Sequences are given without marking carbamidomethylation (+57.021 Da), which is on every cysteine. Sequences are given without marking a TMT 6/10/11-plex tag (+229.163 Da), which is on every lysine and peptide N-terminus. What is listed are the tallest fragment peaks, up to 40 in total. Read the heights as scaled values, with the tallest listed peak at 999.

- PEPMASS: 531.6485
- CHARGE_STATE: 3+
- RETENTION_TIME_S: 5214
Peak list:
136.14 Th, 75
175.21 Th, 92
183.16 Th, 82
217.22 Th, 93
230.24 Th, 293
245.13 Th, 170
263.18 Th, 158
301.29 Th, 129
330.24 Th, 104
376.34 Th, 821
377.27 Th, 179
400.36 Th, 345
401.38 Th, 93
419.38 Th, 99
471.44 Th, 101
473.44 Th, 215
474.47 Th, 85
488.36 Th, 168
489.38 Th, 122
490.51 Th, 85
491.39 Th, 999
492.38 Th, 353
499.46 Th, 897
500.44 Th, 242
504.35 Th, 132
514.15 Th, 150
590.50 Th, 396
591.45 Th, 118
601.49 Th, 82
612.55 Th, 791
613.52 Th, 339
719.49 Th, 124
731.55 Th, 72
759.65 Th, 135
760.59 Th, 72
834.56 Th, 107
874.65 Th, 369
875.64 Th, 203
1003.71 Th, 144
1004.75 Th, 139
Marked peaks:
| m/z | ion |
|---|---|
| 376.34 | y1 |
| 491.39 | y2 |
| 590.50 | y3 |
| 719.49 | y4 |
| 834.56 | y5 |
| 301.29 | b1 |
| 400.36 | b2 |
| 499.46 | b3 |
| 612.55 | b4 |
| 759.65 | b5 |
| 874.65 | b6 |
| 1003.71 | b7 |
| 473.44 | y2-H2O |
| 471.44 | a3 |
| 731.55 | a5 |
| 377.27 | y1 isotope |
| 401.38 | b2 isotope |
| 474.47 | y2-H2O isotope |
| 492.38 | y2 isotope |
| 500.44 | b3 isotope |
| 591.45 | y3 isotope |
| 613.52 | b4 isotope |
| 760.59 | b5 isotope |
| 875.64 | b6 isotope |
Leading candidate: AVVLFDEVDK (confidence 99%)
Modifications: only the fixed ones; Theoretical neutral mass: 1591.9227 Da; Error: +0.6 ppm; Intensity explained: 78%; Protein's organism: Homo sapiens

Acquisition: Sample from Homo sapiens. The sample was digested using trypsin. Instrument: Orbitrap Fusion (fragmentation by HCD). Expect fragment mass errors of up to 0.5 m/z.